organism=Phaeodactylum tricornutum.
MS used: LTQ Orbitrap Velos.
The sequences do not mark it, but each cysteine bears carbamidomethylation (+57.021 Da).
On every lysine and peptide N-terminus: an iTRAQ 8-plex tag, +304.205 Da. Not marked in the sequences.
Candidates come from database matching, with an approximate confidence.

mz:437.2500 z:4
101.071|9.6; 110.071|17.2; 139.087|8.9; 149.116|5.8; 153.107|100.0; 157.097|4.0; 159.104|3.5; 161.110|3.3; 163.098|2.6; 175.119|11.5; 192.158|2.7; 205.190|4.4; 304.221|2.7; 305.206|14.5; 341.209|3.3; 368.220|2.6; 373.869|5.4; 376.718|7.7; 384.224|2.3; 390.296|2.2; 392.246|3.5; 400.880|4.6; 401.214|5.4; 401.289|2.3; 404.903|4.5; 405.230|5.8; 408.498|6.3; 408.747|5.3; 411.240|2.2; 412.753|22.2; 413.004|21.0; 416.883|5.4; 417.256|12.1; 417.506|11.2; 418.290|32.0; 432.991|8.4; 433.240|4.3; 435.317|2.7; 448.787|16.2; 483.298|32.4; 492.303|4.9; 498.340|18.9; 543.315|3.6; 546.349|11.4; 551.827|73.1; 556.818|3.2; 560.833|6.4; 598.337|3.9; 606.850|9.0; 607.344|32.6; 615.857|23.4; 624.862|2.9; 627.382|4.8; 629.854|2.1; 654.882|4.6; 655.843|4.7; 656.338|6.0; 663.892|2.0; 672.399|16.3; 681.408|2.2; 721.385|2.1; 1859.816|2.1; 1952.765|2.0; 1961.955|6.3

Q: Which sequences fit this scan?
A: LQHS[+79.9663]LREPLLR (confidence 99%)

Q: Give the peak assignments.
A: y1 at 175.119, y3 at 401.289, y4 at 498.340, y5 at 627.382, y6²⁺ at 392.246, y7²⁺ at 448.787, y9³⁺ at 400.880, b1 at 418.290, b2 at 546.349, b6³⁺ at 373.869, b7³⁺ at 416.883, y8-H3PO4²⁺ at 483.298, y9-H3PO4²⁺ at 551.827, y10-H3PO4²⁺ at 615.857, y10-H2O²⁺ at 655.843, y10-NH3²⁺ at 656.338, b4-H3PO4²⁺ at 376.718, b9-NH3²⁺ at 721.385, a1 at 390.296, prec-H3PO4⁴⁺ at 412.753, prec-NH3⁴⁺ at 432.991, imm(Q) at 101.071, imm(H) at 110.071, y9³⁺ 13C at 401.214, prec-H3PO4⁴⁺ 13C at 413.004, prec-NH3⁴⁺ 13C at 433.240

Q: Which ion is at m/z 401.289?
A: m/z 401.289 is identified as y3, representing the last 3 residues (LLR), charge 1+.

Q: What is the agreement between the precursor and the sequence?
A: Referenced to the computed m/z of 437.2487, the error is +3.0 ppm.

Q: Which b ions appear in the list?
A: b1, b2, b6 and b7.